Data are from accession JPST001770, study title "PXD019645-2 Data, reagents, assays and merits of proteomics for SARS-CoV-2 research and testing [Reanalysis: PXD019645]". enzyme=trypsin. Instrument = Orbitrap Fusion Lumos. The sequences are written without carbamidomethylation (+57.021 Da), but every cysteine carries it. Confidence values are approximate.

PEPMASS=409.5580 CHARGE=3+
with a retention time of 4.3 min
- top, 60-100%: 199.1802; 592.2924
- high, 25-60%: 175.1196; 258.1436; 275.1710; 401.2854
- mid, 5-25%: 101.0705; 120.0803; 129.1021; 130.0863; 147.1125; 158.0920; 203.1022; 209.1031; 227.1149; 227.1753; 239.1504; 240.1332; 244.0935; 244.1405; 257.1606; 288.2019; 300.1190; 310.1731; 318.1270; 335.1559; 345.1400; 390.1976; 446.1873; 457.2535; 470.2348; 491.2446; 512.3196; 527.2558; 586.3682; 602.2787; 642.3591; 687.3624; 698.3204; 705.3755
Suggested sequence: SRPEGNGQLLR
ID confidence: firm
Other contenders: none
PTMs: none
Chemical formula: C50H87N19O17
Theoretical neutral mass: 1225.6527 Da
Mass error: -0.5 ppm
Explained intensity: 21%
Backbone bonds with an ion: 8 of 10
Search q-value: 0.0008
Measured neutral mass: 1225.652 Da
Residues whose order the peaks leave open: S1-R2, P3-E4
Fragment matches:
y1: 175.12
y2: 288.20
y3: 401.29
y5: 586.37
b2: 244.14
b4: 470.23
b5: 527.26
b7: 698.32
y1-NH3: 158.09
y4-NH3: 512.32
b2-NH3: 227.11
imm. Q: 101.07